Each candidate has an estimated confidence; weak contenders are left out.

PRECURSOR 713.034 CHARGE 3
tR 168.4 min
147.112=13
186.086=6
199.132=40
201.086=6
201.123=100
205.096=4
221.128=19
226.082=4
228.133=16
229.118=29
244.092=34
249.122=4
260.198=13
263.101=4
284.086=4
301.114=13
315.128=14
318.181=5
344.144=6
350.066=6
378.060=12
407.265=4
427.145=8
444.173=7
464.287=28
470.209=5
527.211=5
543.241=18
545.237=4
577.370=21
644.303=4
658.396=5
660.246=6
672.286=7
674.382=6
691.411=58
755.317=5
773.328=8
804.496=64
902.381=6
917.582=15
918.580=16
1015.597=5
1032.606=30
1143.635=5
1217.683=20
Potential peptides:
* DIDQAETFGQDLLNLGFLK: confident
Mods: none
Elemental formula: C96H149N23O32
Calculated mass: 2136.0739 Da
Bond coverage: 15 of 18
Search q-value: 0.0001
Protein match: Rho-GTPase-activating protein RGD2 (RGD2, P43556)
Residues: 252-270
Species: Saccharomyces cerevisiae
Peak labels:
a2: 201.123
y7: 804.496
y6: 691.411
int(DQ): 244.092
y9: 1032.606
b2: 229.118
y4: 464.287
y5: 577.370
y11: 1217.683
int(TF-CO): 221.128
b5: 543.241
int(LN): 228.133
y8 isotope: 918.580
y8: 917.582
int(DQA): 315.128
int(GQD): 301.114
y1: 147.112
y2: 260.198
b7: 773.328
b6: 672.286
int(DQAE): 444.173
b3: 344.144
b8-H2O: 902.381
int(GQ): 186.086
int(AE): 201.086
y6-NH3: 674.382
int(LGF): 318.181
b7-H2O: 755.317
y10-NH3: 1143.635
int(TF): 249.122
y3: 407.265
int(FG): 205.096

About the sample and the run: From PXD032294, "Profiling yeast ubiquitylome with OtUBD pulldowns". Organism of origin: Saccharomyces cerevisiae. Recorded for this sample: material: whole cell lysate, affinity pulldown eluate; medium: YPD; time: mid-exponential phase. The protease used was trypsin. Spectra from Q Exactive.